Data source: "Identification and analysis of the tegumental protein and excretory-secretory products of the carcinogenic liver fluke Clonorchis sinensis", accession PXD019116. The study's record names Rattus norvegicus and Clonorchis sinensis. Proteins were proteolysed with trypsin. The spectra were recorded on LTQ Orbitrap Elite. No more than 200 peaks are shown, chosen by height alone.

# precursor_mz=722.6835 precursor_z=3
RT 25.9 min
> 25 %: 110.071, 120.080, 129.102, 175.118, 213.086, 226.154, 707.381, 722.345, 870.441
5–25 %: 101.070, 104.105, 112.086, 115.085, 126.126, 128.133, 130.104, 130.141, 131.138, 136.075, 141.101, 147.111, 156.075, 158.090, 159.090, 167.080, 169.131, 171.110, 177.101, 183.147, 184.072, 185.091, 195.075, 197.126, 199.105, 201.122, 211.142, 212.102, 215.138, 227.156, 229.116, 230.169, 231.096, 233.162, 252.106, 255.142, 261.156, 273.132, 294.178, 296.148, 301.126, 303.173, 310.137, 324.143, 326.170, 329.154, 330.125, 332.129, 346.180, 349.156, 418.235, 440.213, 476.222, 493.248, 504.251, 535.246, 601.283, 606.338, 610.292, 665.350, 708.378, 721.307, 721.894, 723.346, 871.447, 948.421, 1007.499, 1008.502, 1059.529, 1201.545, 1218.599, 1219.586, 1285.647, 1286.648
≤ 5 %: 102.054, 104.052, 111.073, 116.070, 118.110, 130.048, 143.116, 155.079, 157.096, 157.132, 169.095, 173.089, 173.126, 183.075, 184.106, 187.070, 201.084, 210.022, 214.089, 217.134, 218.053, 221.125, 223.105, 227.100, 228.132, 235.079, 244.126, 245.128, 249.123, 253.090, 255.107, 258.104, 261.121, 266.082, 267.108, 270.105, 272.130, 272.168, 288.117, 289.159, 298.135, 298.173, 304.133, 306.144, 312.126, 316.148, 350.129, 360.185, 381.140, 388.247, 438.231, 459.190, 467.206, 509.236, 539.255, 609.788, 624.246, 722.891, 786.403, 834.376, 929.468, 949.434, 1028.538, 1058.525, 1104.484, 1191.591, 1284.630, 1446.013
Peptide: (pyro)-QGDPKPDINPNHYTLFGNR - 0.99
Modifications: cyclisation to pyroglutamate on the N-terminus; Elemental formula: C96H140N28O30; Theoretical neutral mass: 2165.0290 Da; Bond coverage: 11 of 18; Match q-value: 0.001; Precursor neutral mass: 2165.029 Da; Residues the ladder does not order: Q1-P4, P6-N9, P10-N11
Peak assignments: 101.07 imm. Q, 110.07 imm. H, 111.07 imm. H isotope, 112.09 imm. R-NH3, 120.08 imm. F, 136.08 imm. Y, 158.09 y1-NH3, 175.12 y1, 270.11 internal-GDP, 272.13 y2-NH3, 289.16 y2, 326.17 internal-PDI, 329.15 y3-NH3, 346.18 y3, 381.14 b4, 438.23 internal-DPKP, 440.21 internal-PDIN, 476.22 y4-NH3, 493.25 y4, 504.25 y8^2+, 509.24 b5, 601.28 y10-NH3^2+, 606.34 y5, 609.79 y10^2+, 610.29 y10^2+ isotope, 707.38 y6, 708.38 y6 isotope, 870.44 y7, 871.45 y7 isotope, 948.42 b9, 1007.50 y8, 1008.50 y8 isotope, 1201.55 y10-NH3, 1218.60 y10